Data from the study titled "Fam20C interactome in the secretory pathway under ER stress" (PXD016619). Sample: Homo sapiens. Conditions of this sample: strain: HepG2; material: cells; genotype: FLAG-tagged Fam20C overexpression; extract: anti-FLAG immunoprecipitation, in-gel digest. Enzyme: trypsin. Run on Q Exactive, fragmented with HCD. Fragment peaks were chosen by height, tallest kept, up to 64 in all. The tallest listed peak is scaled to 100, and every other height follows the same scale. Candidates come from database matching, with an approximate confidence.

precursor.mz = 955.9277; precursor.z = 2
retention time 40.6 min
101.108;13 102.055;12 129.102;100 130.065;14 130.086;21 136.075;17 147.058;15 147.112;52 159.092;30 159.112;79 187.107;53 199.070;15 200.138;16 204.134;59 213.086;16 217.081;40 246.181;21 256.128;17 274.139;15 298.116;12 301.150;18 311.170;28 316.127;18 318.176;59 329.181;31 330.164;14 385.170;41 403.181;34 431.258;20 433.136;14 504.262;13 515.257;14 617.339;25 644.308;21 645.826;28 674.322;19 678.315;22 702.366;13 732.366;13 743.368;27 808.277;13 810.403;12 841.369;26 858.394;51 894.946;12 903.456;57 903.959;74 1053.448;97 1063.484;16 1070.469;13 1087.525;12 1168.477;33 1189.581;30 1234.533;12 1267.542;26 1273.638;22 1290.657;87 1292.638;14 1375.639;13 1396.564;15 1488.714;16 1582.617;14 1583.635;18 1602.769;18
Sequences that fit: {"KAEWEVDPDYC[Propionamide]EEVK": "90%"}
PTMs: propionamide on C11 | Formula: C84H123N19O30S | Theoretical neutral mass: 1909.8404 Da | Intensity explained: 40% | Bonds covered: 11 of 14 | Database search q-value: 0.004 | Source protein: Extracellular serine/threonine protein kinase FAM20C (FAM20C, Q8IXL6) | Protein positions: 416-430 | Taxon: Homo sapiens | Measured neutral mass: 1909.841 Da
Interpreted peaks:
101.108;13(a1+) 102.055;12(imm E) 129.102;100(y1-H2O+) 130.065;14(unknown) 130.086;21(y1-NH3+) 136.075;17(imm Y) 147.058;15(unknown) 147.112;52(y1+) 159.092;30(imm W) 159.112;79(unknown) 187.107;53(unknown) 199.070;15(unknown) 200.138;16(b2+) 204.134;59(unknown) 213.086;16(unknown) 217.081;40(unknown) 246.181;21(y2+) 256.128;17(unknown) 274.139;15(unknown) 298.116;12(unknown) 301.150;18(unknown) 311.170;28(b3-H2O+) 316.127;18(unknown) 318.176;59(unknown) 329.181;31(b3+) 330.164;14(unknown) 385.170;41(unknown) 403.181;34(unknown) 431.258;20(unknown) 433.136;14(internal-C[Propionamide]EE) 504.262;13(y4+) 515.257;14(b4+) 617.339;25(unknown) 644.308;21(b5+) 645.826;28(unknown) 674.322;19(unknown) 678.315;22(y5+) 702.366;13(unknown) 732.366;13(unknown) 743.368;27(b6+) 808.277;13(internal-PDYC[Propionamide]EE) 810.403;12(unknown) 841.369;26(y6+) 858.394;51(b7+) 894.946;12(unknown) 903.456;57(unknown) 903.959;74(unknown) 1053.448;97(y8+) 1063.484;16(unknown) 1070.469;13(b9+) 1087.525;12(unknown) 1168.477;33(y9+) 1189.581;30(unknown) 1234.533;12(unknown) 1267.542;26(y10+) 1273.638;22(unknown) 1290.657;87(unknown) 1292.638;14(unknown) 1375.639;13(unknown) 1396.564;15(unknown) 1488.714;16(unknown) 1582.617;14(unknown) 1583.635;18(unknown) 1602.769;18(unknown)